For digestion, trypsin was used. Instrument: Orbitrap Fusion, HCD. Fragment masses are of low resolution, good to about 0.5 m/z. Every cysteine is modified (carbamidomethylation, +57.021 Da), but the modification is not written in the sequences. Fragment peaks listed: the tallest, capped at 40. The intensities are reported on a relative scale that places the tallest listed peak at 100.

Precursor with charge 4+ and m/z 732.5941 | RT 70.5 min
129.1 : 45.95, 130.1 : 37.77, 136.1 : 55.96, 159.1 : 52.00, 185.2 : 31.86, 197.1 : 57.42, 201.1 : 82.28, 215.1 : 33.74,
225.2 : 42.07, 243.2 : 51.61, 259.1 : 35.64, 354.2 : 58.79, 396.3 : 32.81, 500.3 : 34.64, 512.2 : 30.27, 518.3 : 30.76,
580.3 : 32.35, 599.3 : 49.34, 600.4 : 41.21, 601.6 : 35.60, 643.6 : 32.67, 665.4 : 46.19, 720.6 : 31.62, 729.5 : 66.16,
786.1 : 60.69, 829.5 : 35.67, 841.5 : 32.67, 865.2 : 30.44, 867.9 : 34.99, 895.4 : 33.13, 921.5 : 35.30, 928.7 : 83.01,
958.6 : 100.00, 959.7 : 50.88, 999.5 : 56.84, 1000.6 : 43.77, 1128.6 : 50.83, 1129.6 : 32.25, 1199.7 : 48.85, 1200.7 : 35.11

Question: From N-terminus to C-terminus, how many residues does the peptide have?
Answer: Number of residues: 26.

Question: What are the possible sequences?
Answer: (pyro)-QLEAEKM(ox)ELQSALEEAEASLEHEEGK
Confidence: near certain

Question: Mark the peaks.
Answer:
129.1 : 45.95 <y1-H2O>, 130.1 : 37.77 <?>, 136.1 : 55.96 <?>, 159.1 : 52.00 <?>, 185.2 : 31.86 <?>, 197.1 : 57.42 <a2>, 201.1 : 82.28 <?>, 215.1 : 33.74 <?>,
225.2 : 42.07 <b2>, 243.2 : 51.61 <?>, 259.1 : 35.64 <?>, 354.2 : 58.79 <b3>, 396.3 : 32.81 <?>, 500.3 : 34.64 <?>, 512.2 : 30.27 <?>, 518.3 : 30.76 <?>,
580.3 : 32.35 <?>, 599.3 : 49.34 <y5>, 600.4 : 41.21 <?>, 601.6 : 35.60 <?>, 643.6 : 32.67 <?>, 665.4 : 46.19 <?>, 720.6 : 31.62 <?>, 729.5 : 66.16 <y13 2+>,
786.1 : 60.69 <y14 2+>, 829.5 : 35.67 <b7>, 841.5 : 32.67 <y7>, 865.2 : 30.44 <y16 2+ or b15 2+>, 867.9 : 34.99 <?>, 895.4 : 33.13 <?>, 921.5 : 35.30 <?>, 928.7 : 83.01 <y8>,
958.6 : 100.00 <b8>, 959.7 : 50.88 <b8 isotope>, 999.5 : 56.84 <y9>, 1000.6 : 43.77 <?>, 1128.6 : 50.83 <y10>, 1129.6 : 32.25 <y10 isotope>, 1199.7 : 48.85 <y11 or b10>, 1200.7 : 35.11 <?>